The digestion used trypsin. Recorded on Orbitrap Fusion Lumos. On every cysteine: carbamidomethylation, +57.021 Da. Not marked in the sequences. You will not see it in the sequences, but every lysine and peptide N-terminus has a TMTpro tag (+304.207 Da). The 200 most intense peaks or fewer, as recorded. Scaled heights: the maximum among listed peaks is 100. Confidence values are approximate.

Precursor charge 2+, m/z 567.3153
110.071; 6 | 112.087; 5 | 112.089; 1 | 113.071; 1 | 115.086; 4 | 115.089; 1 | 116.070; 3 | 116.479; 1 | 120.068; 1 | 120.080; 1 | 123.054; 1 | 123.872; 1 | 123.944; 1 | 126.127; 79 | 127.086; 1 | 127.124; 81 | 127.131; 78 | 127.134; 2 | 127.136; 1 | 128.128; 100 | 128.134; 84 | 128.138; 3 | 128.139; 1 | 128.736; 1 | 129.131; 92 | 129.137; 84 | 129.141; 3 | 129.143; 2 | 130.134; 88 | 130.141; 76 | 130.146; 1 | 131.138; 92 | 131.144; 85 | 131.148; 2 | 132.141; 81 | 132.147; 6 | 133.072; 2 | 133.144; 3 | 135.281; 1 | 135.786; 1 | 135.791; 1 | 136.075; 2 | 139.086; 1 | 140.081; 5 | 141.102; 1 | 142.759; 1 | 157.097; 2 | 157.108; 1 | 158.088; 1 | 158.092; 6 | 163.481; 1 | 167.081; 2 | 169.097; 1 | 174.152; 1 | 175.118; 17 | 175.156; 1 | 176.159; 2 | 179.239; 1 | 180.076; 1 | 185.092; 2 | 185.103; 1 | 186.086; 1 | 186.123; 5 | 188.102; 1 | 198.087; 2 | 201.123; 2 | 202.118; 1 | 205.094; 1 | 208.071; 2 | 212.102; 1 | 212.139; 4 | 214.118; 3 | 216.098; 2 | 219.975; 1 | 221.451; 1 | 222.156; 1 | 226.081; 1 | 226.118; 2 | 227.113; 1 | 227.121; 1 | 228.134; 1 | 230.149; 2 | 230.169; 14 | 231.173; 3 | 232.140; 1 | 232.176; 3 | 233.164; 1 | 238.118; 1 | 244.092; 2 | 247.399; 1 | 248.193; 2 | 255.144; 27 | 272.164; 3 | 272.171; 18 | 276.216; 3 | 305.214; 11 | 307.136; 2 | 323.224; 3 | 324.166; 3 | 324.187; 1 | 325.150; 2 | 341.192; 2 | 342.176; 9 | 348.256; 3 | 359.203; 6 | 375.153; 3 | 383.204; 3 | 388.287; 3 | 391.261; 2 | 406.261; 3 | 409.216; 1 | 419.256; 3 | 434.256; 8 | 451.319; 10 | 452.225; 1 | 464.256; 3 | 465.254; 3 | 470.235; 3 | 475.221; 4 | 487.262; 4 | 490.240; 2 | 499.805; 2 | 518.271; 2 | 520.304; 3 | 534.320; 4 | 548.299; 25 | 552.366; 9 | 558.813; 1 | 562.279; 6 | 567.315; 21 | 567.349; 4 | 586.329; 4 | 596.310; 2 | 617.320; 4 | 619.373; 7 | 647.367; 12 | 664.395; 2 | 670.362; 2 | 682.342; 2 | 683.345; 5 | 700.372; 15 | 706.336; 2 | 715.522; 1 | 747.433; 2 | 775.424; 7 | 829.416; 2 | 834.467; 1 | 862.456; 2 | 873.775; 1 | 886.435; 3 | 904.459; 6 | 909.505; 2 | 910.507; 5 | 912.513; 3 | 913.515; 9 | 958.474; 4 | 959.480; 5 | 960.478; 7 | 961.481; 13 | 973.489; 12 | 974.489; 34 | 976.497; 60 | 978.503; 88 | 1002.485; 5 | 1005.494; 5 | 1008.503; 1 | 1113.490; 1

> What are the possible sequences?
ENVQSPR
ID confidence: high

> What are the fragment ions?
112.087,imm(R-NH3)
126.127,reporter
127.124,reporter
127.131,reporter
127.134,reporter
127.136,reporter
128.128,reporter
128.134,reporter
128.138,reporter
128.139,reporter
129.131,reporter
129.137,reporter
129.141,reporter
129.143,reporter
130.134,reporter
130.141,reporter
130.146,reporter
131.138,reporter
131.144,reporter
131.148,reporter
132.141,reporter
132.147,reporter
133.144,reporter
157.108,y1-H2O
158.092,y1-NH3
175.118,y1
255.144,y2-NH3
272.171,y2
305.214,intact tag
341.192,y3-H2O
342.176,y3-NH3
359.203,y3
406.261,a1
434.256,b1
470.235,y4-NH3
487.262,y4
520.304,a2
548.299,b2
567.315,precursor(2+)
586.329,y5
619.373,a3
647.367,b3
683.345,y6-NH3
700.372,y6
747.433,a4
775.424,b4
834.467,a5
862.456,b5

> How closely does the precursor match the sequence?
With a calculated m/z of 567.3153, the error comes to -0.1 ppm.